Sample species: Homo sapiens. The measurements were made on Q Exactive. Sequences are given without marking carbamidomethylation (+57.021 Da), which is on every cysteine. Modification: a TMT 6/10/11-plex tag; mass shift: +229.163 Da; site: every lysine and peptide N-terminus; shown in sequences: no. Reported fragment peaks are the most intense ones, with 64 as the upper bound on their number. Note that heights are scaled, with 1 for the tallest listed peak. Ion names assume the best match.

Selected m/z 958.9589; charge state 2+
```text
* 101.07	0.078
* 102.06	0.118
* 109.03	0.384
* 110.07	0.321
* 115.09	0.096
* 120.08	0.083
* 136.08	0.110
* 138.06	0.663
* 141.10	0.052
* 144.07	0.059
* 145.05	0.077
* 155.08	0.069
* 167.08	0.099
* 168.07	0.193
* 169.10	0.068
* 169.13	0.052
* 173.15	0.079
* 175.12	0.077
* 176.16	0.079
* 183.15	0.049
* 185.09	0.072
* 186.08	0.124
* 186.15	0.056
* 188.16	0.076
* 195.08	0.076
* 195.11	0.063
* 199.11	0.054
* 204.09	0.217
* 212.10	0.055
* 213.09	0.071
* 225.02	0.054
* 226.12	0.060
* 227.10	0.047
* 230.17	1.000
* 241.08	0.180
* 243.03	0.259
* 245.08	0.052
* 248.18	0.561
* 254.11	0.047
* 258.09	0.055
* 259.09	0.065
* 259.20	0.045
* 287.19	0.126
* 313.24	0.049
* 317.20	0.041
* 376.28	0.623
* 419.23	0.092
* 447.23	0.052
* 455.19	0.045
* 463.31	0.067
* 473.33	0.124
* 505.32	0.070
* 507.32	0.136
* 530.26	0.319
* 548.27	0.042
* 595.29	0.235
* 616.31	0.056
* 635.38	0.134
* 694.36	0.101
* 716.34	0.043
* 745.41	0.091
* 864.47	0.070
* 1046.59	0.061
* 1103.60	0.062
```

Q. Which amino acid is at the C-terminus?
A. K (lysine).

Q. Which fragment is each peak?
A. 376.28 y1 +K; 507.32 y2 +M; 635.38 y3 +Q; 1046.59 y7; 1103.60 y8 +G; 287.19 b1 +G; 447.23 b2 +C; 530.26 b3-H3PO4; 716.34 b4-H3PO4; 259.20 a1; 419.23 a2; 101.07 immonium Q; 230.17 tag ion

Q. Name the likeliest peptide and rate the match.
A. GCT[Phospho]WGPNSIQMK [0.90]; alternatively GCTWGPNS[Phospho]IQMK [0.10]

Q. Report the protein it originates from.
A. Mitogen-activated protein kinase kinase kinase 21 (MAP3K21, Q5TCX8), residues 590 to 601.

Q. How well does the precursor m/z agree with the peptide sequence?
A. Expected m/z 958.9618; deviation -3.1 ppm.

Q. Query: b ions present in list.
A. b1 and b2.

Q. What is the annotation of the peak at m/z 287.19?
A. What appears at m/z 287.19 is b1, namely the first residue (G), charge 1+.